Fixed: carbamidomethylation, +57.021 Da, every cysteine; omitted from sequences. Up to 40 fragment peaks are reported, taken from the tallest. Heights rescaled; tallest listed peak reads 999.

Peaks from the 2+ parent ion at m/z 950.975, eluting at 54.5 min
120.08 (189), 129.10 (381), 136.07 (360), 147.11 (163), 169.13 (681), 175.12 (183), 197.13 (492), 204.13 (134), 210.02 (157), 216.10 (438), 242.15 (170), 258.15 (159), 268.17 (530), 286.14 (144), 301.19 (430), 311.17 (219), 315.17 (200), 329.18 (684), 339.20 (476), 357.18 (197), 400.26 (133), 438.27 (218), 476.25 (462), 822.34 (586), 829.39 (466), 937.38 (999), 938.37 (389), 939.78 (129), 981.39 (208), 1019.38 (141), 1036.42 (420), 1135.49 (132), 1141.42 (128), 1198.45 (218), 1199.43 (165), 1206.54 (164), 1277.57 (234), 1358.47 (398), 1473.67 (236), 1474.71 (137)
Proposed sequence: VSAGLPVAAVVN[Deamidated]CADNSGAK - confident, 99%
Intensity explained: 54%; Bonds covered: 11 of 19; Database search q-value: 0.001; Protein match: 60S ribosomal protein L23 (rpl14, B7GDH3); Protein positions: 19-38; Precursor neutral mass: 1899.935 Da; Residues the ladder does not order: V1-A3, P6-V7, C13-D15, N16-A19
Labelled peaks: 129.10 y1-H2O, 147.11 y1, 216.10 internal SAG, 242.15 internal AGL, 258.15 b3, 268.17 internal GLP, 315.17 b4, 329.18 internal SAGL, 339.20 internal AGLP, 438.27 internal PVAAV, 476.25 y5, 822.34 y8, 937.38 y9, 1036.42 y10, 1135.49 y11, 1206.54 y12, 1277.57 y13, 1473.67 y15

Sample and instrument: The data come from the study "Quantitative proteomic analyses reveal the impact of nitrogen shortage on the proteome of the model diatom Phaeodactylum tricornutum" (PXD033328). The sample was sourced from Phaeodactylum tricornutum. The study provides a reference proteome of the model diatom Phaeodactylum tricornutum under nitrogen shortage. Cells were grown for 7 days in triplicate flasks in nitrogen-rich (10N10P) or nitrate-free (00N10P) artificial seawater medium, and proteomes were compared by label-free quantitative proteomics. Sample conditions: strain: Pt1 CCMP2561; material: cells; time: 7 days. Peptides were generated by digestion with trypsin. Run on Q Exactive HF, fragmented with HCD.